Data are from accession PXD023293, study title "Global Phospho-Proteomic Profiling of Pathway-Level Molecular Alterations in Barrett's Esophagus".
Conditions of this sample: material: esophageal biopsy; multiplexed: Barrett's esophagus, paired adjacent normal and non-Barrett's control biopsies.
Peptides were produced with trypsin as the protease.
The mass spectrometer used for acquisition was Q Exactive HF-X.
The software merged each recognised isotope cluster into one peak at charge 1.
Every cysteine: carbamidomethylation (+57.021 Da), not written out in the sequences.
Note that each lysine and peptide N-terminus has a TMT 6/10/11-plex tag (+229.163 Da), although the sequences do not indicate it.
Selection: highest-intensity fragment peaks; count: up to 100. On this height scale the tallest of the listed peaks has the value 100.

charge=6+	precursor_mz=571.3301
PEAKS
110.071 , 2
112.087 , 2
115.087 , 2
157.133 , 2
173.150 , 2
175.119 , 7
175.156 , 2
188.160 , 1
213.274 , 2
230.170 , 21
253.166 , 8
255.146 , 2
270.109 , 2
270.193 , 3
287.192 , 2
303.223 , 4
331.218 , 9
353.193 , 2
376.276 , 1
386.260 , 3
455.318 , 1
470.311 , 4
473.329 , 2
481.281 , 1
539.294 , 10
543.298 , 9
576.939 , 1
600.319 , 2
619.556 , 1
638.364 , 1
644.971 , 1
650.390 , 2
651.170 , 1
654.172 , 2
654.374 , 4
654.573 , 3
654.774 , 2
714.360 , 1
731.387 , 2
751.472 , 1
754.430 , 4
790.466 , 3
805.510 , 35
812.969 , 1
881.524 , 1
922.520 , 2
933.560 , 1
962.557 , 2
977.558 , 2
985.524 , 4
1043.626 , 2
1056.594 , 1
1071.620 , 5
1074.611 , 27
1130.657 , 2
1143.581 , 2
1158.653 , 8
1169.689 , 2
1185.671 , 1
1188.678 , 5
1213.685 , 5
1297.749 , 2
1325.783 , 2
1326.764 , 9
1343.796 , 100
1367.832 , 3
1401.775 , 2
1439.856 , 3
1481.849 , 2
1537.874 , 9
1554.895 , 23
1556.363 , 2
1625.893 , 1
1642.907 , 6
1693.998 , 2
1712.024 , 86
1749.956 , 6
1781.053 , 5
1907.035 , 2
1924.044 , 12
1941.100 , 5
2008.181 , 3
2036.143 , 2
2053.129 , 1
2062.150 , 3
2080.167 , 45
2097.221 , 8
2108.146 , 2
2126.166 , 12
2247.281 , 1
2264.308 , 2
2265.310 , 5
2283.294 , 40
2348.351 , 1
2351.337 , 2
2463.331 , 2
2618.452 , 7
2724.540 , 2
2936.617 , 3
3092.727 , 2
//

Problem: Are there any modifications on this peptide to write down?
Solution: No reportable modification.

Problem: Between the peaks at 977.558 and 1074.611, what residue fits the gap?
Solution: The residue matching the gap of 97.053 is proline (P), residue mass 97.053.

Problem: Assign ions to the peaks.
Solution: 112.087 (imm. R-17); 175.119 (y1); 230.170 (intact tag); 270.109 (int(PDG)); 270.193 (int(LR)); 303.223 (a1); 331.218 (b1); 455.318 (int(PK)); 543.298 (b3); 600.319 (b4); 714.360 (b5); 754.430 (int(PKPSD)); 805.510 (y5); 977.558 (y7); 1043.626 (a6); 1056.594 (y8-18); 1071.620 (b6); 1074.611 (y8); 1130.657 (a7); 1158.653 (b7); 1213.685 (y9-17); 1325.783 (y10-18); 1343.796 (y10); 1537.874 (y23-18^2); 1625.893 (y13-17); 1642.907 (y13); 1781.053 (b11); 2062.150 (b14-18); 2080.167 (b14); 2097.221 (y15); 2247.281 (y17-18); 2265.310 (y17); 2618.452 (b19); 3092.727 (y23)

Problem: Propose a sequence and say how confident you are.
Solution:
1) TPDGNKSPAPKPSDLRPGDVSSKR | 0.99

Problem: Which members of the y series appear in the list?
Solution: y1, y5, y7, y8, y10, y13, y15, y17 and y23.

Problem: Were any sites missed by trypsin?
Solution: 2 (after K6 and K23).

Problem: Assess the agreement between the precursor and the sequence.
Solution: Theory gives m/z 571.3315; the error is then -2.4 ppm.

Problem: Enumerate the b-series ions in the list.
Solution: b1, b3, b4, b5, b6, b7, b11, b14 and b19.